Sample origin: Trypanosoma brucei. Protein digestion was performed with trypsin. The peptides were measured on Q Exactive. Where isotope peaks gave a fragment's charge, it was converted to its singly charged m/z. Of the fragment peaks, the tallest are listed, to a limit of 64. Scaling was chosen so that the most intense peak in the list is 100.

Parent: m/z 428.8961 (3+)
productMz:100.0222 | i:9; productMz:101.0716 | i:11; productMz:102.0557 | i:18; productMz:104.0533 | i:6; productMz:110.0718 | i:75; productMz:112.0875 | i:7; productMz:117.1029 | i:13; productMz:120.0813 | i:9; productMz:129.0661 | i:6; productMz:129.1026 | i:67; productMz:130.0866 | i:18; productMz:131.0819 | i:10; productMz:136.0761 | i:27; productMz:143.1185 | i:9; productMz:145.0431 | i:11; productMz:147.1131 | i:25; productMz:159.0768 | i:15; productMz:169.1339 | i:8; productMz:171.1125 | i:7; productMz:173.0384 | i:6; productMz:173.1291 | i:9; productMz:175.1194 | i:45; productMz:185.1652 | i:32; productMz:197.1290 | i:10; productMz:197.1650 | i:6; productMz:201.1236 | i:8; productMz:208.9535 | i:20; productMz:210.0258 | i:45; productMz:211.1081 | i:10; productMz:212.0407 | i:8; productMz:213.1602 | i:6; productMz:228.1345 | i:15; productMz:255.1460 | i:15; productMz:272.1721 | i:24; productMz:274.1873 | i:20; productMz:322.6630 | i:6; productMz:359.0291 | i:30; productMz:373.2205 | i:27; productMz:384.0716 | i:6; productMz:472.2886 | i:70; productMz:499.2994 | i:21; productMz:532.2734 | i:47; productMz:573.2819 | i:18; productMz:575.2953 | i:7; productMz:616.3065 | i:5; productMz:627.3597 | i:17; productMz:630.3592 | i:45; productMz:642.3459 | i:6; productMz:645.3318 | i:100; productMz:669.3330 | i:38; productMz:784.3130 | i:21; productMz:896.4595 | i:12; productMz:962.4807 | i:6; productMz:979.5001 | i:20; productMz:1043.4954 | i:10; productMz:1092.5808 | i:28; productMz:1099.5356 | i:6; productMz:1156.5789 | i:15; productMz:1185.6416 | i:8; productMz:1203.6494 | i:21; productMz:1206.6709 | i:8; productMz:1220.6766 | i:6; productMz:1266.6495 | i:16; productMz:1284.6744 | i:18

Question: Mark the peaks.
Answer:
y1	175.12
y2	274.19
y4	532.27
y5	669.33
y7	896.46
y8	1043.50
y9	1156.58
y8-CH4SO	979.50
y9-CH4SO	1092.58
precursor	1284.67
imm E	102.06
imm M	104.05
imm H	110.07
imm R-NH3	112.09

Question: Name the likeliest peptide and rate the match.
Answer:
1. KLM(ox)NLHEEVR	99%

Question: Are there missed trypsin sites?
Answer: 1, located after K1.

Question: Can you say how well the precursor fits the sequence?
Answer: Expected m/z 428.8958; deviation +0.7 ppm.